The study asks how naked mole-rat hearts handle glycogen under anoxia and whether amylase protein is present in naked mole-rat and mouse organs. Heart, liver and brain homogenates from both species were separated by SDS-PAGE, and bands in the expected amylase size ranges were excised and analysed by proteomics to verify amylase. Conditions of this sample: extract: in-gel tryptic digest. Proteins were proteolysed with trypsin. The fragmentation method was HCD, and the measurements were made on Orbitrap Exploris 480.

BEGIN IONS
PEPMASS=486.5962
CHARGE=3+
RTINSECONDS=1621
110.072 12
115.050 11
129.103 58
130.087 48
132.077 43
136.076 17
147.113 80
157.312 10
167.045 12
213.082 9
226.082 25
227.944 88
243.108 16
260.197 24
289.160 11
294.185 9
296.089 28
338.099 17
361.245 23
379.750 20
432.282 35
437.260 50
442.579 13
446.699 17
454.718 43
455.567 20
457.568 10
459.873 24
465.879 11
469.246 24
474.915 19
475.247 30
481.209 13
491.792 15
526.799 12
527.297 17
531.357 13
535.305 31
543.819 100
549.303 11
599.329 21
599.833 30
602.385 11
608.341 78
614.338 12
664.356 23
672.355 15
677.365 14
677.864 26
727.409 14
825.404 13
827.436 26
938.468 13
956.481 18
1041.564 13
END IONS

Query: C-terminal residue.
Residue: lysine (K).

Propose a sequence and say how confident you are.
NQENVDRAVATLK
Confidence: 99%

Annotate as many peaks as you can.
147.113 [y1], 260.197 [y2], 361.245 [y3], 432.282 [y4], 531.357 [y5], 602.385 [y6], 379.750 [y7²⁺], 437.260 [y8²⁺], 543.819 [y10²⁺], 608.341 [y11²⁺], 243.108 [b2], 129.103 [y1-H2O], 130.087 [y1-NH3], 535.305 [y10-NH3²⁺], 599.329 [y11-H2O²⁺], 599.833 [y11-NH3²⁺], 226.082 [b2-NH3]

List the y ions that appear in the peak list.
y1, y2, y3, y4, y5, y6, y7, y8, y10 and y11.

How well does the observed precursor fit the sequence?
Referenced to the computed m/z of 486.5951, the error is +2.3 ppm.